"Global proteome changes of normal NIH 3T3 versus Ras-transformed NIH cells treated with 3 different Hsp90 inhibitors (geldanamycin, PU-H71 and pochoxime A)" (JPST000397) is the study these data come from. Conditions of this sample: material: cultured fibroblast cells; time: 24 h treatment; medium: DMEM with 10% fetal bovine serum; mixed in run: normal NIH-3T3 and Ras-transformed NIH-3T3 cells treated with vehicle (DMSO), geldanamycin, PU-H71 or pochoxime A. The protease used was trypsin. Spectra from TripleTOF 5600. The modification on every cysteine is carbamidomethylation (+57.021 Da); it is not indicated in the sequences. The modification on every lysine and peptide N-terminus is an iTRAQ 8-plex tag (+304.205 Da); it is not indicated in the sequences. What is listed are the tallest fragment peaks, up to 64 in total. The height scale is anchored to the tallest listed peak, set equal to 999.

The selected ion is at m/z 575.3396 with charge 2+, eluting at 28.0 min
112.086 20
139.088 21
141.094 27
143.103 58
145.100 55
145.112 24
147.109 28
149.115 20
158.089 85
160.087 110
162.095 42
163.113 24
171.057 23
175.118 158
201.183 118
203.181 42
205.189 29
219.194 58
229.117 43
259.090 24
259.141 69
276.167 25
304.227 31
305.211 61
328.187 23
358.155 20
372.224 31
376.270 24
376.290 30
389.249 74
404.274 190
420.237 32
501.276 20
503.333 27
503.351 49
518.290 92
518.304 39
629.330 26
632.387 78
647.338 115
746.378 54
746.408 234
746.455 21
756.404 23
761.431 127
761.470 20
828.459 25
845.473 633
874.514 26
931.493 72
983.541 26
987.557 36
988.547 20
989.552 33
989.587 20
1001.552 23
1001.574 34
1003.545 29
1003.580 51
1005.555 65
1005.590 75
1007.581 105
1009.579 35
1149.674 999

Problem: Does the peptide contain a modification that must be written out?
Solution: No, nothing to report.

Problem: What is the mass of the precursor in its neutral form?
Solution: Multiplying (m/z − 1.00728) by 2 gives a neutral mass of 1148.665 Da.

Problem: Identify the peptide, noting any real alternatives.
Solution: VVEELTR
Match confidence: very strong

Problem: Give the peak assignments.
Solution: 112.086 [immonium R-NH3] | 158.089 [y1-NH3] | 175.118 [y1] | 259.141 [y2-NH3] | 276.167 [y2] | 305.211 [intact tag] | 372.224 [y3-NH3] | 376.290 [a1] | 389.249 [y3] | 404.274 [b1] | 503.351 [b2] | 518.290 [y4] | 629.330 [y5-H2O] | 632.387 [b3] | 647.338 [y5] | 746.408 [y6] | 761.431 [b4] | 874.514 [b5] | 1149.674 [prec]

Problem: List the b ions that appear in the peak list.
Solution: b1, b2, b3, b4 and b5.

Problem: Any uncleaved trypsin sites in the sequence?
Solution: Zero.

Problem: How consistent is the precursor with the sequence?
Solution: Expected m/z 575.3427; deviation -5.3 ppm.

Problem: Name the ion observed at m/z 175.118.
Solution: Peak at m/z 175.118, assigned y1: the last residue (R), charge 1+.